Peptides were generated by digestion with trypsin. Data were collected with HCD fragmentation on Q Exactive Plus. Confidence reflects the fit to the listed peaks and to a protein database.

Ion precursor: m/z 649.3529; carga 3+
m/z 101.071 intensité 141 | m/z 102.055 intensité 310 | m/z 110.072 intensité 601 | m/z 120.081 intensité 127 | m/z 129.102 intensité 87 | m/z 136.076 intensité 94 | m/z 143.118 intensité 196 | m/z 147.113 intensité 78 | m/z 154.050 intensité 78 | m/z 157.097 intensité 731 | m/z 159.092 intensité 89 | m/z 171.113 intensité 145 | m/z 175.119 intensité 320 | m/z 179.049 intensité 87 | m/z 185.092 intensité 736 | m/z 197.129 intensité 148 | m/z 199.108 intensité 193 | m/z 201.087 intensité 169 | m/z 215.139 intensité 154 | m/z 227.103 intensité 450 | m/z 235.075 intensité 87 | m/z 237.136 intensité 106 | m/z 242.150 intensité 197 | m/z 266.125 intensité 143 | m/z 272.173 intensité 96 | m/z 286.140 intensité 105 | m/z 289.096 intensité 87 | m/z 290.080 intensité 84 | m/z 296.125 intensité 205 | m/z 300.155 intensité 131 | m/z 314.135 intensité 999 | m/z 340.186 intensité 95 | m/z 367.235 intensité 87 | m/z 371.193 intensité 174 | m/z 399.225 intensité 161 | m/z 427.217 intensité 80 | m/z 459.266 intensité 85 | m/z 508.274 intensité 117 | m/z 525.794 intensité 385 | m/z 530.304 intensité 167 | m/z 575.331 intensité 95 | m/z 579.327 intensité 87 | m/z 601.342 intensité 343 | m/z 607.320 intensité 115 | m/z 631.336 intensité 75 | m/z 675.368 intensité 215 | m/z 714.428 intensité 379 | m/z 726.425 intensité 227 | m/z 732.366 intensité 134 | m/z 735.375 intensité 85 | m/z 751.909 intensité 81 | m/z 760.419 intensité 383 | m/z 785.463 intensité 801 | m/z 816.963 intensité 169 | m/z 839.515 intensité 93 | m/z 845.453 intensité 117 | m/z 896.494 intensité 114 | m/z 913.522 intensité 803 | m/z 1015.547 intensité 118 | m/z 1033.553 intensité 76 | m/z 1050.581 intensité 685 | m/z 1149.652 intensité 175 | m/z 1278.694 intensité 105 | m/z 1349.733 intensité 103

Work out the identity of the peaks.
y1 = 175.119, y4 = 459.266, y5 = 530.304, y6 = 601.342, y7 = 714.428, y8 = 785.463, y9 = 913.522, y10 = 1050.581, y10²⁺ = 525.794, y11 = 1149.652, y11²⁺ = 575.331, y12 = 1278.694, y13 = 1349.733, y13²⁺ = 675.368, y15²⁺ = 760.419, y16²⁺ = 816.963, b2 = 185.092, b3 = 314.135, b4 = 427.217, y9-NH3 = 896.494, y10-NH3 = 1033.553, y12-NH3²⁺ = 631.336, y15-NH3²⁺ = 751.909, b3-H2O = 296.125, a2 = 157.097, a3 = 286.140, a4 = 399.225, internal IG-CO = 143.118, internal IG = 171.113, internal PE-CO = 199.108, internal AE = 201.087, internal PE = 227.103, internal VH = 237.136, internal GIA = 242.150, internal HQ = 266.125, internal EIG = 300.155, internal PEI = 340.186, internal GIAE = 371.193, immonium Q = 101.071, immonium E = 102.055, immonium H = 110.072

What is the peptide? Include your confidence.
SPEIGIAEVHQALAANGLR
Probability: 0.99
Runners-up: none found

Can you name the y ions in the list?
y1, y4, y5, y6, y7, y8, y9, y10, y11, y12, y13, y15 and y16.

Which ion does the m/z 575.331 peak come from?
m/z 575.331 is labelled y11²⁺, which refers to the last 11 residues (VHQALAANGLR), charge 2+.